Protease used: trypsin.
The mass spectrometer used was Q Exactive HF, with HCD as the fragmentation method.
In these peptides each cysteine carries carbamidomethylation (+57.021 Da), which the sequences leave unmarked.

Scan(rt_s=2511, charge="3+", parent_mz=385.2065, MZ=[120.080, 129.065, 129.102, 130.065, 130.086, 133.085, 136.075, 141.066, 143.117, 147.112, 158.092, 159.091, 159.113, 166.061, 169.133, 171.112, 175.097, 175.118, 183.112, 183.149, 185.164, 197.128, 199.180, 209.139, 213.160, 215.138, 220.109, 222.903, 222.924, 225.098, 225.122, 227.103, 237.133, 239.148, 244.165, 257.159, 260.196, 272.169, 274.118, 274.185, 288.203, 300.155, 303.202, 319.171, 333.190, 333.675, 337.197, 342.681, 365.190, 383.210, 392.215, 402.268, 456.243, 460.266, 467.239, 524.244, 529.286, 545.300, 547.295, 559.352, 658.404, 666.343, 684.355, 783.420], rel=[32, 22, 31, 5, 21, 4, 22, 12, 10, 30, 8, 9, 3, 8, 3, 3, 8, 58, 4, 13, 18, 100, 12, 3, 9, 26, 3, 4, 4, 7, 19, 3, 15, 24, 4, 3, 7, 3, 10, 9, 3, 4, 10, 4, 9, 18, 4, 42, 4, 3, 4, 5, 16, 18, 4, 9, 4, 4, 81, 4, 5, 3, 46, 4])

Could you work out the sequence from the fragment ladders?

The precursor sits at m/z 385.2065 with charge 3+, so the neutral mass is 1152.598 Da.

Take water plus a proton (19.018) as the start and read the y series from the C-terminus:
y1 175.118: +156.100 = R
y2 274.185: +99.067 = V
y3 460.266: +186.081 = W
y4 547.295: +87.029 = S
y5 684.355: +137.060 = H
y6 783.420: +99.065 = V
Gap from the last y ion to MH+: 370.18 = a gap, left open

Putting the steps together: [370.18 Da]VHSWVR. This is not a full sequence.

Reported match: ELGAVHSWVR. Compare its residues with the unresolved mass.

370.18 = ELGA (calculated 370.185)
Its calculated mass is 1152.604 Da, and the precursor gives 1152.598.

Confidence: almost certain, 99%
Labelled peaks: GA internal (129.07), LG-CO internal (143.12), y1-NH3 (158.09), imm W (159.09), LG internal (171.11), y1 (175.12), VH-CO internal (209.14), a2 (215.14), HS internal (225.10), b2-H2O (225.12), VH internal (237.13), y2-NH3 (257.16), SW internal (274.12), y2 (274.19), b3 (300.16), y5-H2O++ (333.68), y5++ (342.68), GAVH internal (365.19), y6-H2O++ (383.21), y6++ (392.22), y8++ (456.24), y3 (460.27), y4-H2O (529.29), y4 (547.30), y5-H2O (666.34), y5 (684.36), y6 (783.42)